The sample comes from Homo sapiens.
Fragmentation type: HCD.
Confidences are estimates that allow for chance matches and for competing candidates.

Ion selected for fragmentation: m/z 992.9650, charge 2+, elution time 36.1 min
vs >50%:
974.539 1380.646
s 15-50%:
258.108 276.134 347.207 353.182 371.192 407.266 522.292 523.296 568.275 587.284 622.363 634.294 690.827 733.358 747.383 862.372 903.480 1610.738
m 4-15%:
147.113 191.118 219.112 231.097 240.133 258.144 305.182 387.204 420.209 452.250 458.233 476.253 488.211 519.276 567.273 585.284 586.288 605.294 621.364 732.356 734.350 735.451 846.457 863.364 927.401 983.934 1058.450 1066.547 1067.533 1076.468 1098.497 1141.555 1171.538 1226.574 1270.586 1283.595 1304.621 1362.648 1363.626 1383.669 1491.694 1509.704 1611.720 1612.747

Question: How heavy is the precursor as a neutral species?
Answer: Result 1983.915 Da; calc: (m/z − 1.00728) × 2.

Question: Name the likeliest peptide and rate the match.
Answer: AFGVTEPGC[+57.0215]YGVIDVDTGK - 0.99

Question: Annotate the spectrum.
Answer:
  147.113 y1+
  305.182 y3+
  420.209 y4+
  519.276 y5+
  747.383 y7+
  846.457 y8+
  903.480 y9+
  1066.547 y10+
  1226.574 y11+
  1283.595 y12+
  1380.646 y13+
  690.827 y13++
  1610.738 y15+
  219.112 b2+
  276.134 b3+
  476.253 b5+
  605.294 b6+
  1362.648 y13-H2O+
  1363.626 y13-NH3+
  587.284 b6-H2O+
  191.118 a2+
  231.097 internal-TE
  240.133 internal-GVT-H2O
  258.144 internal-GVT

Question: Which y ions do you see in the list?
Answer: y1, y3, y4, y5, y7, y8, y9, y10, y11, y12, y13 and y15.

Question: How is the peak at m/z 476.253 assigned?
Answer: What appears at m/z 476.253 is b5+, namely the first 5 residues (AFGVT), charge 1+.